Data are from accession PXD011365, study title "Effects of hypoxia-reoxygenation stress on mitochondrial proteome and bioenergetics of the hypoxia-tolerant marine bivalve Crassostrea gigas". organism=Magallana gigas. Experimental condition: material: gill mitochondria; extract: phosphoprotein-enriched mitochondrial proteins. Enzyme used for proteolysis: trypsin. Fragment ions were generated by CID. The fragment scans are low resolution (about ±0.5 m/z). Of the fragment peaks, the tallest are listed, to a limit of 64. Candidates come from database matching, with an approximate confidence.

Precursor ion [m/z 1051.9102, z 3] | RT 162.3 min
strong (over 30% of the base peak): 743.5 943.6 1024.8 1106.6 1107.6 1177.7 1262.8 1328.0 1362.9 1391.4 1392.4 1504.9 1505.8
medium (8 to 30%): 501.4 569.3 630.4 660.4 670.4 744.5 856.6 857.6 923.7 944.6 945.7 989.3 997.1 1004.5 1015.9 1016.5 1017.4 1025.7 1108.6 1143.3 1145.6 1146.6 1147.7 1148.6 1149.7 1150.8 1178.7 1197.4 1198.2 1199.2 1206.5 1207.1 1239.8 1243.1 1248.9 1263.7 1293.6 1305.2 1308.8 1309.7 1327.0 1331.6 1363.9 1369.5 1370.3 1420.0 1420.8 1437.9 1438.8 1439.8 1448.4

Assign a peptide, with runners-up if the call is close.
DVLQITPHEIKDTLIEMAYSLIEAGLIK (very strong, 99%)

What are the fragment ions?
501.4 [y5] | 569.3 [b5] | 630.4 [y6] | 670.4 [b6] | 743.5 [y7] | 744.5 [y7 M+1] | 856.6 [y8] | 857.6 [y8 M+1] | 923.7 [b16++] | 943.6 [y9] | 944.6 [y9 M+1] | 989.3 [b17++] | 1004.5 [y18++] | 1016.5 [b9-NH3] | 1017.4 [b9-NH3 M+1] | 1024.8 [b18++] | 1106.6 [y10] | 1107.6 [y10 M+1] | 1149.7 [b20++] | 1177.7 [y11] | 1178.7 [y11 M+1] | 1206.5 [b21++] | 1262.8 [b22++] | 1308.8 [y12] | 1309.7 [y12 M+1] | 1362.9 [b24++] | 1391.4 [b25++] | 1420.8 [y13-NH3] | 1438.8 [b26-H2O++]

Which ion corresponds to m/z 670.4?
What appears at m/z 670.4 is b6, namely the first 6 residues (DVLQIT), charge 1+.

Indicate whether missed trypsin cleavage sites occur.
Yes; the enzyme missed 1, after K11.